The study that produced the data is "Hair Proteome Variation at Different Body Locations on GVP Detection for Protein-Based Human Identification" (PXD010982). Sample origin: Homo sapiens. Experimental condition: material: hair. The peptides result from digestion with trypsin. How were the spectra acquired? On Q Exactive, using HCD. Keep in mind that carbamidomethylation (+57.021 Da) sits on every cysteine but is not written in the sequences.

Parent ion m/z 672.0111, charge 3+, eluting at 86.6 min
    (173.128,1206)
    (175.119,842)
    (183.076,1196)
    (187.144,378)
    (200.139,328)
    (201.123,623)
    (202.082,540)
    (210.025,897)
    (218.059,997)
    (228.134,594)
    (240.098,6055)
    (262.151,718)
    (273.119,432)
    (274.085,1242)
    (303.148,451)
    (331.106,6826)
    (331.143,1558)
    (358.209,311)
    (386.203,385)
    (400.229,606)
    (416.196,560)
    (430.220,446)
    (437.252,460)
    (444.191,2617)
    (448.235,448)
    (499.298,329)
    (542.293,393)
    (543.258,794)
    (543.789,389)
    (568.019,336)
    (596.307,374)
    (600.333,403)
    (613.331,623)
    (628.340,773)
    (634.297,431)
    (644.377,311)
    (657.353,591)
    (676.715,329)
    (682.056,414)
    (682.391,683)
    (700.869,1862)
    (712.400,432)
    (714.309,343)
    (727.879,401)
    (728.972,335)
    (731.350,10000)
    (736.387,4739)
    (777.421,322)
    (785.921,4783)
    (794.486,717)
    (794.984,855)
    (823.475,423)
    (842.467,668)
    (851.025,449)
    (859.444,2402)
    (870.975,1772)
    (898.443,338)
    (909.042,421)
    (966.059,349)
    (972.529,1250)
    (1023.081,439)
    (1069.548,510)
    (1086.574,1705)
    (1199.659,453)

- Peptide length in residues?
  Its length is 18 residues.

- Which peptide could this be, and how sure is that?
  (+42.01)-ACGLVASNLNLKPGECLR (0.99)

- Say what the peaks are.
  y6 (731.350), b3 (331.106), y14++ (785.921), y13++ (736.387), b4 (444.191), y7 (859.444), y12++ (700.869), y16++ (870.975), y9 (1086.574), internal CGL (331.143), y8 (972.529), b2 (274.085), internal CG (218.059), y1 (175.119), b5 (543.258), y15++ (842.467), internal NL (228.134), y11++ (657.353), a4 (416.196), internal SN (202.082), y9-NH3 (1069.548), y10 (1199.659), y3 (448.235), y3-H2O (430.220), internal ASN (273.119), y5 (634.297), y10++ (600.333), y13-NH3++ (727.879), y9++ (543.789), internal ASNL (386.203), internal NL-CO (200.139)

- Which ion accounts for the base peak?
  Peak m/z 731.350 -> y6: the last 6 residues (PGECLR), charge 1+.

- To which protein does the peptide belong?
  Galectin-1 (LGALS1, P09382), residues 2 to 19.

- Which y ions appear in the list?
  y1, y3, y5, y6, y7, y8, y9, y10, y11, y12, y13, y14, y15 and y16.